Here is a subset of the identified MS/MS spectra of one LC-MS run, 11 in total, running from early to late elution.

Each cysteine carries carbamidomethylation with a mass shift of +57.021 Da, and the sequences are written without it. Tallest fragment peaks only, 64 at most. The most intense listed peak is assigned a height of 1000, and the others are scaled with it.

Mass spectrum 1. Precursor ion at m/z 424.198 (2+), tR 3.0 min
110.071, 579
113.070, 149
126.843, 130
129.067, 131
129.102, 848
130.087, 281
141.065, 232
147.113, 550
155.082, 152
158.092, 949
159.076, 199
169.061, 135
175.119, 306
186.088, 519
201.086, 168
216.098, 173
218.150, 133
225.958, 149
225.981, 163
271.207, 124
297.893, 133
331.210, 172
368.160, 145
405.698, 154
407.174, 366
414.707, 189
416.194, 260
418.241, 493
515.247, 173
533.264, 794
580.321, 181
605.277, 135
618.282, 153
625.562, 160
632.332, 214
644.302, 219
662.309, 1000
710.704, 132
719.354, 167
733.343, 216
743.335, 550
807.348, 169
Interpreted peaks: {"y1": 175.12, "y3": 331.21, "y4": 418.24, "y5": 533.26, "y6": 662.31, "y7": 733.34, "b2": 186.09, "y6-H2O": 644.30, "b2-NH3": 169.06, "a2": 158.09, "int AE": 201.09}
Best candidate: NAEDSGVR (99%)
Modified residues: none | Chemical formula: C32H54N12O15 | Order not shown by the fragments: G6-V7

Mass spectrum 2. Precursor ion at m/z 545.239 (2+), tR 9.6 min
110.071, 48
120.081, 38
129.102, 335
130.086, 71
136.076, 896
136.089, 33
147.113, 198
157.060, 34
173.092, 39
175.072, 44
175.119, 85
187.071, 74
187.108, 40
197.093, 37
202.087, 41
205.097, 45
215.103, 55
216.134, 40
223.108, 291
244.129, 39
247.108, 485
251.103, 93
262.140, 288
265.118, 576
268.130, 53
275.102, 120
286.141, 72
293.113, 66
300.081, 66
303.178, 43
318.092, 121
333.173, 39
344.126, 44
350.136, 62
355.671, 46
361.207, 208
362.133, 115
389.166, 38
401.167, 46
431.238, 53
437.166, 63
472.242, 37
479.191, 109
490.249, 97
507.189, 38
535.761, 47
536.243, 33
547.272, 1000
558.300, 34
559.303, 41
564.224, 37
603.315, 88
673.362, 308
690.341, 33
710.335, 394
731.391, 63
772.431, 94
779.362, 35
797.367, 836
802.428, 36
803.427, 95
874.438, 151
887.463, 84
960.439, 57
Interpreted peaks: {"y1": 147.11, "y2": 262.14, "y3": 361.21, "y4": 490.25, "y5": 547.27, "y6": 710.34, "y6++": 355.67, "y7": 797.37, "y8": 960.44, "b2": 293.11, "y1-H2O": 129.10, "y1-NH3": 130.09, "y2-H2O": 244.13, "y4-H2O": 472.24, "y7-H2O": 779.36, "b2-H2O": 275.10, "b3-H2O": 362.13, "a2": 265.12, "int GE": 187.07, "int VD-CO": 187.11, "int VD": 215.10, "int YS-CO": 223.11, "int YS": 251.10, "int GEV-H2O": 268.13, "int GEV": 286.14, "int YGE": 350.14, "int GEVD": 401.17, "int SYGE": 437.17, "Y immonium": 136.08}
Best candidate: EYSYGEVDK (99%)
Modified residues: none | Chemical formula: C48H68N10O19 | Order not shown by the fragments: none

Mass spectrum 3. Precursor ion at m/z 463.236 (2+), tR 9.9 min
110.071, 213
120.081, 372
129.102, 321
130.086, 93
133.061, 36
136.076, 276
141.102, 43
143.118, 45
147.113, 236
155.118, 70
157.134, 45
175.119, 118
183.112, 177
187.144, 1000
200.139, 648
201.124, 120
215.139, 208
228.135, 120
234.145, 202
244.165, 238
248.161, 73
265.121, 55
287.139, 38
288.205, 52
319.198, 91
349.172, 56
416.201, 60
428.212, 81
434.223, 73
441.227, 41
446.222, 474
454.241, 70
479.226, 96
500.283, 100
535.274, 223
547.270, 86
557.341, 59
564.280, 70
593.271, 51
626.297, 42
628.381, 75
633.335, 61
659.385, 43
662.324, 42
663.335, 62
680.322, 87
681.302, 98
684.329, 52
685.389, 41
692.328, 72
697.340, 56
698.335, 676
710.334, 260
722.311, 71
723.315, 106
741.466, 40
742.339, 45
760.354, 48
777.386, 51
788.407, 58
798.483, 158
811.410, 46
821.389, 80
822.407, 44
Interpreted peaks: {"y1": 147.11, "y2": 248.16, "y3": 319.20, "y4": 434.22, "y5": 535.27, "y6": 698.34, "y7": 811.41, "b2": 228.14, "y1-H2O": 129.10, "y1-NH3": 130.09, "y6-H2O": 680.32, "y6-NH3": 681.30, "a2": 200.14, "Y immonium": 136.08}
Best candidate: NLYTDATK (99%)
Modified residues: none | Chemical formula: C40H64N10O15 | Order not shown by the fragments: none
Apparently also in the isolation window: KGLATIAPR/2 at m/z 463.79, with y1 175.12, y5 557.34, y6 628.38, y7 741.47, y8 798.48

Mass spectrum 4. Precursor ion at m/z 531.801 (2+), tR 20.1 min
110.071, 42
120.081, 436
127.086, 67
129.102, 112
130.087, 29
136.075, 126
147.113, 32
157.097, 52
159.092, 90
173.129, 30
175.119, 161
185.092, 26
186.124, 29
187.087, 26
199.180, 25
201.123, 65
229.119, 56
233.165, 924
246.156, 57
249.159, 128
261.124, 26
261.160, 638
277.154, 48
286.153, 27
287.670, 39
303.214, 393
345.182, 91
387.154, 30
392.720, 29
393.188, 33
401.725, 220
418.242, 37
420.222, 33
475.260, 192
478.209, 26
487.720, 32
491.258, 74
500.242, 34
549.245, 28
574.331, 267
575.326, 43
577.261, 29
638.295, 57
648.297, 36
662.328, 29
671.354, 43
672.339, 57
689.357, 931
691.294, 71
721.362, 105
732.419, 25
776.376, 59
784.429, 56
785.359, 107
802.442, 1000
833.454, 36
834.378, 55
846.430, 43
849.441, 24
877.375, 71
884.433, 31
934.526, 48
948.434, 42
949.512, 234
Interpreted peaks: {"y1": 175.12, "y2": 303.21, "y3": 418.24, "y5": 574.33, "y5++": 287.67, "y6": 689.36, "y6++": 345.18, "y7": 802.44, "y7++": 401.73, "y8": 949.51, "y8++": 475.26, "b2": 261.16, "y6-H2O": 671.35, "y7-H2O": 784.43, "y7-H2O++": 392.72, "a2": 233.17, "int GV-CO": 129.10, "int GV": 157.10, "int LD-CO": 201.12, "int LD": 229.12, "int DGVD": 387.15, "F immonium": 120.08}
Best candidate: IFLDGVDKR (99%)
Modified residues: none | Chemical formula: C48H79N13O14 | Order not shown by the fragments: G5-V6

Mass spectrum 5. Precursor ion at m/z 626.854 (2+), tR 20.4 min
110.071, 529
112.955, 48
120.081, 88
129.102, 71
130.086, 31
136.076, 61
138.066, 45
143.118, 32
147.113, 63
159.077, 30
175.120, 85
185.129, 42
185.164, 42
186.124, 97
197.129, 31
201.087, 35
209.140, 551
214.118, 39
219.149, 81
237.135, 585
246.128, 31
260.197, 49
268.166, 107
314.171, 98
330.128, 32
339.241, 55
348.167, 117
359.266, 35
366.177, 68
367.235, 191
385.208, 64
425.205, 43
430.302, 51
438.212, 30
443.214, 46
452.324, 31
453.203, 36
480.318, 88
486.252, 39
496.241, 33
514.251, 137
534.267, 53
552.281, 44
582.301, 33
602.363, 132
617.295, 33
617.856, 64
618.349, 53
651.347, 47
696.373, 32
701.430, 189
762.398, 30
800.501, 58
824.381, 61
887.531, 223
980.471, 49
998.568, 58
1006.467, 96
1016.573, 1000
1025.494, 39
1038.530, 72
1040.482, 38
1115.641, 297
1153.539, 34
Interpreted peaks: {"y1": 175.12, "y6": 602.36, "y7": 701.43, "y8": 800.50, "y9": 887.53, "y10": 1016.57, "y11": 1115.64, "b2": 237.14, "b3": 366.18, "b5": 552.28, "b6": 651.35, "y10-H2O": 998.57, "b3-H2O": 348.17, "b5-H2O": 534.27, "a2": 209.14, "int GT": 159.08, "H immonium": 110.07}
Best candidate: HVESVVGTGVLR (99%)
Modified residues: none | Chemical formula: C54H93N17O17 | Order not shown by the fragments: G7-L11

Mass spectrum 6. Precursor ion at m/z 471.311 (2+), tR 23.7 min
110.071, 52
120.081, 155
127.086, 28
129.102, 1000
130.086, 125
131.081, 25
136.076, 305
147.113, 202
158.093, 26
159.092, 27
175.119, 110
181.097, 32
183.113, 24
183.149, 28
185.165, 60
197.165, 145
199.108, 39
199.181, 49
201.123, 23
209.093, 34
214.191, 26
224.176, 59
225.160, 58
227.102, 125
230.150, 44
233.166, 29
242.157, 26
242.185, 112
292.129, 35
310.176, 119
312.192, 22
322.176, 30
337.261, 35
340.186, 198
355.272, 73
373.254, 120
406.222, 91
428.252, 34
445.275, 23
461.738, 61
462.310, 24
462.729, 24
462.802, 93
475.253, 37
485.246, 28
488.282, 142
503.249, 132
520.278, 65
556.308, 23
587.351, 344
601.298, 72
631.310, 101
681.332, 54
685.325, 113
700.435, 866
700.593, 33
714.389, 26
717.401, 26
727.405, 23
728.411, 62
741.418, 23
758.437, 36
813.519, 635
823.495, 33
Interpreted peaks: {"y1": 175.12, "y3": 373.25, "y4": 488.28, "y5": 587.35, "y6": 700.44, "y7": 813.52, "b2": 242.19, "b3": 355.27, "y1-NH3": 158.09, "b2-H2O": 224.18, "b2-NH3": 225.16, "b3-H2O": 337.26, "a2": 214.19, "precursor-H2O++": 462.31, "precursor-NH3++": 462.80}
Best candidate: KLIVDVVR (99%)
Modified residues: none | Chemical formula: C43H80N12O11 | Order not shown by the fragments: none

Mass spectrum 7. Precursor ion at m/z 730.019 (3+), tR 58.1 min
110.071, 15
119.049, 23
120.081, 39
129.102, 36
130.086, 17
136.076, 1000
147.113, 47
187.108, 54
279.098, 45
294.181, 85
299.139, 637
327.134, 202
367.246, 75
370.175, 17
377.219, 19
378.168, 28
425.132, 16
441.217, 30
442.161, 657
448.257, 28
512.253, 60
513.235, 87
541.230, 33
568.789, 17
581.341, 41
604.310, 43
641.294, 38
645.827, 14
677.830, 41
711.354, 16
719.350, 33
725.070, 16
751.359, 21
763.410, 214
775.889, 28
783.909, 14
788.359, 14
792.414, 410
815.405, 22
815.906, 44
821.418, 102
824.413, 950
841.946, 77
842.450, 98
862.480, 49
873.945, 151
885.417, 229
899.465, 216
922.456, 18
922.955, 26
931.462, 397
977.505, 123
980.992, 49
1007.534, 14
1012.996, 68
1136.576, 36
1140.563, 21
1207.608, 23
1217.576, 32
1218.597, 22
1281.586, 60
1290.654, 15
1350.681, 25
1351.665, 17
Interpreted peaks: {"y1": 147.11, "y2": 294.18, "y3": 441.22, "y4": 512.25, "y5": 641.29, "y6": 788.36, "y7": 885.42, "y11": 1281.59, "y12++": 719.35, "y13++": 775.89, "y14++": 824.41, "y15++": 873.95, "y16++": 931.46, "y17++": 1013.00, "b2": 327.13, "b3": 442.16, "b4": 541.23, "b6": 751.36, "y1-H2O": 129.10, "y1-NH3": 130.09, "y3-CH4SO": 377.22, "y4-CH4SO": 448.26, "y7-CH4SO": 821.42, "y11-CH4SO": 1217.58, "y14-CH4SO++": 792.41, "y14-H2O++": 815.41, "y14-NH3++": 815.91, "y15-CH4SO++": 841.95, "y16-CH4SO++": 899.47, "y16-H2O++": 922.46, "y16-NH3++": 922.96, "y17-CH4SO++": 980.99, "a2": 299.14, "a4": 513.24, "int YD": 279.10, "int PLR": 367.25, "int YDV": 378.17, "F immonium": 120.08, "Y immonium": 136.08, "y15-CH4SO++ iso1": 842.45}
Best candidate: YYDVPLRPPSDPFEAM[Oxidation]FK (99%)
Modified residues: oxidation on M16 | Chemical formula: C103H146N22O29S | Order not shown by the fragments: P8-D11

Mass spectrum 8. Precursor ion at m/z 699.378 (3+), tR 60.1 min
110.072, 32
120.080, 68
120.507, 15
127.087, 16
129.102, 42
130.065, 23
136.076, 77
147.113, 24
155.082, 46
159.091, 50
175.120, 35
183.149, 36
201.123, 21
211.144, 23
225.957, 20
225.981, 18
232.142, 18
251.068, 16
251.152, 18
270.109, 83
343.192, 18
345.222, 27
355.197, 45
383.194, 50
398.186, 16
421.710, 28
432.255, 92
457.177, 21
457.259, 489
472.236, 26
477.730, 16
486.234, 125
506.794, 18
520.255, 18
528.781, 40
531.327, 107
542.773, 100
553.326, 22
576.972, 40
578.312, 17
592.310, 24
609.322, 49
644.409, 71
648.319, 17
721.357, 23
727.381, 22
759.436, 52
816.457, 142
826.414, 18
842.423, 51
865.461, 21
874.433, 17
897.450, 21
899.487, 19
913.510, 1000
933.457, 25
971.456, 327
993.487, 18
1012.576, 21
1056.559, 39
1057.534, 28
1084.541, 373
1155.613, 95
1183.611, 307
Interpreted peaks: {"y1": 175.12, "y2": 232.14, "y3": 345.22, "y4": 432.26, "y5": 531.33, "y6": 644.41, "y7": 759.44, "y8": 816.46, "y9": 913.51, "y9++": 457.26, "y10": 1012.58, "y10++": 506.79, "b2": 343.19, "b4": 553.33, "b6": 727.38, "b7": 842.42, "b7++": 421.71, "b8": 971.46, "b8++": 486.23, "b9": 1084.54, "b9++": 542.77, "b10": 1183.61, "b10++": 592.31, "b6-H2O++": 355.20, "a10": 1155.61, "int PG-CO": 127.09, "int PG": 155.08, "int PI-CO": 183.15, "int IS": 201.12, "int PI": 211.14, "int PGD": 270.11, "int PGDI": 383.19, "W immonium": 159.09}
Best candidate: WRPISSDELVPGDIVSIGR (99%)
Modified residues: none | Chemical formula: C93H150N26O29 | Order not shown by the fragments: W1-R2, P3-I4

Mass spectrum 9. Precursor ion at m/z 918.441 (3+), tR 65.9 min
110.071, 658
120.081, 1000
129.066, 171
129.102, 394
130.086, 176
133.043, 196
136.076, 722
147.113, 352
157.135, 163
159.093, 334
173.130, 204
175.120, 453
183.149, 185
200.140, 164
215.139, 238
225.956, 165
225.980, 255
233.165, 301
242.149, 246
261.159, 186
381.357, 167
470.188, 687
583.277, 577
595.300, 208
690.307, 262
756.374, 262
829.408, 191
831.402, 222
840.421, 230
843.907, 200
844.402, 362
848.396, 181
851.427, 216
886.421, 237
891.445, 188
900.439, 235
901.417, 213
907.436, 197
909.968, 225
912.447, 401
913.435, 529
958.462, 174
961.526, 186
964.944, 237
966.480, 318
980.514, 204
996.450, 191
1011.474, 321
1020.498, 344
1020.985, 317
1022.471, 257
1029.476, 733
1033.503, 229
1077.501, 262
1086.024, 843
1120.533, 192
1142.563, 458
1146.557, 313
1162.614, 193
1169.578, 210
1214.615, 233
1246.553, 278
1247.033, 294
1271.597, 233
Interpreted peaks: {"y1": 147.11, "y7": 840.42, "y12++": 690.31, "y16++": 900.44, "y17++": 964.94, "y18++": 1029.48, "y19++": 1086.02, "y20++": 1142.56, "b4": 470.19, "b5": 583.28, "y1-H2O": 129.10, "y1-NH3": 130.09, "y19-NH3++": 1077.50, "b15-H2O++": 844.40, "precursor-H2O+++": 912.45, "H immonium": 110.07, "F immonium": 120.08}
Best candidate: [Gln->pyro-Glu]-QTEQLIEEIHGLTDDAHKFDSESK (90%)
Modified residues: cyclisation to pyroglutamate on the N-terminus | Chemical formula: C118H181N31O45 | Order not shown by the fragments: Q1-Q4, I9-L12, T13-H17, K18-S23

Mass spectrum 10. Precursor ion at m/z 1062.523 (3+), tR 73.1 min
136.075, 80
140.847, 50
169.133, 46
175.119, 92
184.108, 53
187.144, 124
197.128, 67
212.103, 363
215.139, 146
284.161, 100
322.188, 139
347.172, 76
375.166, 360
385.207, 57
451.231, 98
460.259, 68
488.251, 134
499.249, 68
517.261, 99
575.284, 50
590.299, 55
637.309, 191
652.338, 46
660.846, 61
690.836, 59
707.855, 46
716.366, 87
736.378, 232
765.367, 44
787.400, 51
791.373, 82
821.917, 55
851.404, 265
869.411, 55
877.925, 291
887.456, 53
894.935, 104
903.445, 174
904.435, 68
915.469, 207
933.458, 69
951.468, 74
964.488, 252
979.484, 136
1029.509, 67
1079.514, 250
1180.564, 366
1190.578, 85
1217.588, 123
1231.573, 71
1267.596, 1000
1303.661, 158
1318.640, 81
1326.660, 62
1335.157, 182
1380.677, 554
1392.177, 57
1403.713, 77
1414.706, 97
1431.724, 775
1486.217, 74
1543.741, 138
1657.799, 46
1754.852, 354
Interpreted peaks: {"y1": 175.12, "y2": 322.19, "y3": 451.23, "y4": 637.31, "y5": 736.38, "y6": 851.40, "y7": 964.49, "y8": 1079.51, "y9": 1180.56, "y10": 1267.60, "y11": 1380.68, "y11++": 690.84, "y12": 1543.74, "y13": 1657.80, "y14": 1754.85, "y14++": 877.93, "y22++": 1335.16, "y23++": 1392.18, "y25++": 1486.22, "b2": 215.14, "b5": 517.26, "b9": 979.48, "b11": 1190.58, "b12": 1303.66, "b12++": 652.34, "b13": 1431.72, "b13++": 716.37, "b15++": 821.92, "b16++": 903.45, "y14-NH3++": 869.41, "b2-H2O": 197.13, "b3-H2O": 284.16, "b4-H2O": 385.21, "b5-H2O": 499.25, "b13-NH3": 1414.71, "b13-NH3++": 707.86, "b16-NH3++": 894.94, "b17-NH3++": 951.47, "a2": 187.14, "int NP-CO": 184.11, "int NP": 212.10, "int PNY": 375.17, "int PNYL": 488.25, "int PNYLS": 575.28, "Y immonium": 136.08}
Best candidate: LTSTNPLDHPNLQPNYLSTDIDVWEFR (99%)
Modified residues: none | Chemical formula: C143H213N37O46 | Order not shown by the fragments: L1-T2, S3-T4, P6-H9, P10-N11

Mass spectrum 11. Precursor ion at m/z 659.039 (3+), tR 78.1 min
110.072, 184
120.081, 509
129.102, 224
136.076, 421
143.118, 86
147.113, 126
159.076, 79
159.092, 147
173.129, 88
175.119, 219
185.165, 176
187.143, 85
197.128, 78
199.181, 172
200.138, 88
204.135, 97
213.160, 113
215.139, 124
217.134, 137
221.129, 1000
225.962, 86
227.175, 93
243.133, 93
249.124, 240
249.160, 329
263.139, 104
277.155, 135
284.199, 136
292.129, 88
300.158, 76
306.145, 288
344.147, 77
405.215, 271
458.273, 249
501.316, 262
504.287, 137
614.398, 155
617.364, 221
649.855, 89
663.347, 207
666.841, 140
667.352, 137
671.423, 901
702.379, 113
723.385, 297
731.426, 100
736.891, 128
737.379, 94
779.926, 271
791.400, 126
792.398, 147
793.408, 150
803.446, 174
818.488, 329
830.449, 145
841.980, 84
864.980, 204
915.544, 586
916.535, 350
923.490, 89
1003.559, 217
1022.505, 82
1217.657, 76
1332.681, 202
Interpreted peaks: {"y1": 175.12, "y4": 501.32, "y5": 614.40, "y6": 671.42, "y7": 818.49, "y8": 915.54, "y8++": 458.27, "b2": 277.16, "b3": 405.22, "b4": 504.29, "b5": 617.36, "a2": 249.16, "F immonium": 120.08, "Y immonium": 136.08}
Best candidate: LYQVLLTDNPFGIQVVR (99%)
Modified residues: none | Chemical formula: C92H147N23O25 | Order not shown by the fragments: L1-Y2, L6-N9, Q14-V16

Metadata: Sample organism: Scophthalmus maximus. Turbot were injected intraperitoneally with PBS, live Edwardsiella piscicida EIB202, or inactivated EIB202 to test how immune stimulation changes the liver lipid droplet proteome. Liver lipid droplets were isolated 48 hours after injection and analysed by label-free quantitative proteomics. The digest was prepared with trypsin. Instrument = Q Exactive HF; fragmentation = HCD.